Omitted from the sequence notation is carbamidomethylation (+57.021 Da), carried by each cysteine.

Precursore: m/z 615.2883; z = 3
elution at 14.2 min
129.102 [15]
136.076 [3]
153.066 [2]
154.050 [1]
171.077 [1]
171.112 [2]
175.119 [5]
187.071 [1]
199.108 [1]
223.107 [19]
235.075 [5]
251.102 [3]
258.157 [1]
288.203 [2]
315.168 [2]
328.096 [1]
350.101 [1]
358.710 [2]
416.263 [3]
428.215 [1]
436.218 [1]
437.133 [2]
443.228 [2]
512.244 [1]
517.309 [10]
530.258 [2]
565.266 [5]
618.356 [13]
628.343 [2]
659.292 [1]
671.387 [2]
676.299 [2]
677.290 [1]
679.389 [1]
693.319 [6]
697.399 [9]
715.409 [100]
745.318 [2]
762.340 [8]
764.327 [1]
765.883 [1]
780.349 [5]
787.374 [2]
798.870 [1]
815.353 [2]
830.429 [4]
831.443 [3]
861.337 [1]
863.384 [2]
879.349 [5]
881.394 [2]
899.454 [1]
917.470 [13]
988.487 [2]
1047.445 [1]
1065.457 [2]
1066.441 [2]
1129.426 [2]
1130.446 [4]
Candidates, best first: {"SYKGEQSM(+15.99)SDPTTQLR": "confident, 99%"}
Modified residues: oxidation on M8; Monoisotopic mass: 1842.8418 Da; Share of listed intensity explained: 77%; Cleavages seen: 13 of 15; Organism: Sordaria macrospora; Neutral mass: 1842.843 Da
Assignments: 136.076 -> Imm-Y, 171.112 -> int(PT-CO), 175.119 -> y1, 187.071 -> int(GE), 199.108 -> int(PT), 223.107 -> a2, 235.075 -> int(SM(+15.99)), 251.102 -> b2, 288.203 -> y2, 315.168 -> int(KGE), 350.101 -> int(M(+15.99)SD), 416.263 -> y3, 428.215 -> int(PTTQ), 436.218 -> b4, 437.133 -> int(SM(+15.99)SD), 443.228 -> int(KGEQ), 517.309 -> y4, 565.266 -> b5, 618.356 -> y5, 676.299 -> b6-NH3, 693.319 -> b6, 697.399 -> y6-H2O, 715.409 -> y6, 762.340 -> b7-H2O, 780.349 -> b7, 830.429 -> y7, 863.384 -> b8-CH4SO, 899.454 -> y8-H2O, 917.470 -> y8

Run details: Sampled organism(s): Sordaria macrospora. Recorded for this sample: strain: R19027 (wild type); genotype: wild type; genome: PRJNA391581; material: mycelium; time: 7 days; medium: BMM liquid medium; method: trypsin digestion, pH 8. Digestion was done with trypsin.